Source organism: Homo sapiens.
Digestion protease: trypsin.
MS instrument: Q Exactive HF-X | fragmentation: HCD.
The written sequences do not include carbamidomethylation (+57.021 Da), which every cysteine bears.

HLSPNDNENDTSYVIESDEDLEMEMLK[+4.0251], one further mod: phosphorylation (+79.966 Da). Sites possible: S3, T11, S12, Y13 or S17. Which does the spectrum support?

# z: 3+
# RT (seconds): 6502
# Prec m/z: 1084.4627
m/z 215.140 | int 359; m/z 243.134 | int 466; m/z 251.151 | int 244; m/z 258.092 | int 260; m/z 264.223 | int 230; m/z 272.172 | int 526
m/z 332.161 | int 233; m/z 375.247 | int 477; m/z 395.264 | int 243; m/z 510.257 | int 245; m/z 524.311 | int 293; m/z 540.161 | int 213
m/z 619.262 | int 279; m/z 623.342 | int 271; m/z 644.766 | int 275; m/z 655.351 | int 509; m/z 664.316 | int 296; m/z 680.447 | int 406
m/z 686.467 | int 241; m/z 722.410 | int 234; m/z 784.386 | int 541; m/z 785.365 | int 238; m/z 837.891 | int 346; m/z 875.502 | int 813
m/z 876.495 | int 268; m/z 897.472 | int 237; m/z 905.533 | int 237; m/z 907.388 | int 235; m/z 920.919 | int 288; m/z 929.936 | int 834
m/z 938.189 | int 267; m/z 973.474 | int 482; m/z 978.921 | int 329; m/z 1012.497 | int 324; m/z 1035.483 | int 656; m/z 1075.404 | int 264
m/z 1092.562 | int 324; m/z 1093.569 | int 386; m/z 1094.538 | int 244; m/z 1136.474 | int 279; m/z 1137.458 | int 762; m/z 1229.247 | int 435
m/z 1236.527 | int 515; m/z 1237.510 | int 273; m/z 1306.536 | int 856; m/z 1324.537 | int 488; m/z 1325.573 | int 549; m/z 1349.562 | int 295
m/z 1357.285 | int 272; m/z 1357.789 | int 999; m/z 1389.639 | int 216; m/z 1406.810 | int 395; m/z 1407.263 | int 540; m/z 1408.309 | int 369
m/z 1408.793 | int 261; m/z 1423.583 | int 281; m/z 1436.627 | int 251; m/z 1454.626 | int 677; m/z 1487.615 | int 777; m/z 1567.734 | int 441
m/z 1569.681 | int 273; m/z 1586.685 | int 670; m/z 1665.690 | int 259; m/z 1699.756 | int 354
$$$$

The signal assigned to b13 at 1487.615, b14 at 1586.685 and b15 at 1699.756 is compatible with S17 and not with Y13. The signal assigned to b12 at 1324.537, b13 at 1487.615 and b14 at 1586.685 is compatible with S17 and not with S12. S17, not T11, is consistent with b12 at 1324.537, b13 at 1487.615 and b14 at 1586.685. The modification sits at S17, so the peptide is HLSPNDNENDTSYVIES[+79.9663]DEDLEMEMLK[+4.0251].

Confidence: firm
Peak annotations:
| m/z | ion |
|---|---|
| 251.151 | b2 |
| 264.223 | y2 |
| 395.264 | y3 |
| 524.311 | y4 |
| 619.262 | b11²⁺ |
| 655.351 | y5 |
| 664.316 | b6 |
| 784.386 | y6 |
| 897.472 | y7 |
| 907.388 | b8 |
| 1012.497 | y8 |
| 1136.474 | b10 |
| 1237.510 | b11 |
| 1306.536 | b12-H2O |
| 1324.537 | b12 |
| 1325.573 | y11-H3PO4 |
| 1423.583 | y11 |
| 1454.626 | y12-H3PO4 |
| 1487.615 | b13 |
| 1567.734 | y13-H3PO4 |
| 1586.685 | b14 |
| 1665.690 | y13 |
| 1699.756 | b15 |